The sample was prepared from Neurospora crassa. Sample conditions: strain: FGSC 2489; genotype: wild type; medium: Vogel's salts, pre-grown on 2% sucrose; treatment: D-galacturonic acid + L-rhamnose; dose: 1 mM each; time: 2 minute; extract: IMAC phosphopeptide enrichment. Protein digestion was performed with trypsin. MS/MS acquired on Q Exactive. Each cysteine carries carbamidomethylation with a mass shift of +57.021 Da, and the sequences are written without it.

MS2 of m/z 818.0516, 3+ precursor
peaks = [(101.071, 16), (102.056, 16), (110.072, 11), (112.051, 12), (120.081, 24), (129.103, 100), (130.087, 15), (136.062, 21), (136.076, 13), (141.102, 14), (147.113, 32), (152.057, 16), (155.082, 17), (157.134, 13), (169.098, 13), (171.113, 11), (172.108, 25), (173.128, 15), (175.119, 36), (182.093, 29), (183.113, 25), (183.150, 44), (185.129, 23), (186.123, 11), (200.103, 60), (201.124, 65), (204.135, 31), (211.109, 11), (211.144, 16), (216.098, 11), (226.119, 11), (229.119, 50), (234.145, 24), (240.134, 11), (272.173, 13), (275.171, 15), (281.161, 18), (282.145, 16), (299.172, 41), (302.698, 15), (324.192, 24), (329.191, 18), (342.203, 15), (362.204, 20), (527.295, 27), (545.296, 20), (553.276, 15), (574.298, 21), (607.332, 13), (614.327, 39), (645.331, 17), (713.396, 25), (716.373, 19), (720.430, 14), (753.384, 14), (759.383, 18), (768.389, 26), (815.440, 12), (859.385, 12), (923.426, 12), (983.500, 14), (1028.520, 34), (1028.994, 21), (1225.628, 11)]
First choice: QAVPIKEEDT(ph)DEDRVDAVSAGK (probable) or QAVPIKEEDTDEDRVDAVS(ph)AGK (outside chance)
The peaks do not settle the modification site.
Chemical formula: C98H163N28O43P
Monoisotopic mass: 2451.1166 Da
Cleavages seen: 6 of 21
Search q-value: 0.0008
Species: Neurospora crassa
Neutral mass: 2451.133 Da
Residues the ladder does not order: Q1-A2, P4-V18
Fragment matches for the leading candidate: 101.071: a1; 102.056: Imm-E; 129.103: y1-H2O; 130.087: y1-NH3; 147.113: y1; 172.108: a2; 182.093: b2-H2O; 186.123: y2-H2O; 200.103: b2; 204.135: y2; 216.098: internal SAG; 275.171: y3; 281.161: b3-H2O; 282.145: b3-NH3; 299.172: b3; 362.204: y4; 859.385: y16-H3PO4^2+; 923.426: y17-H3PO4^2+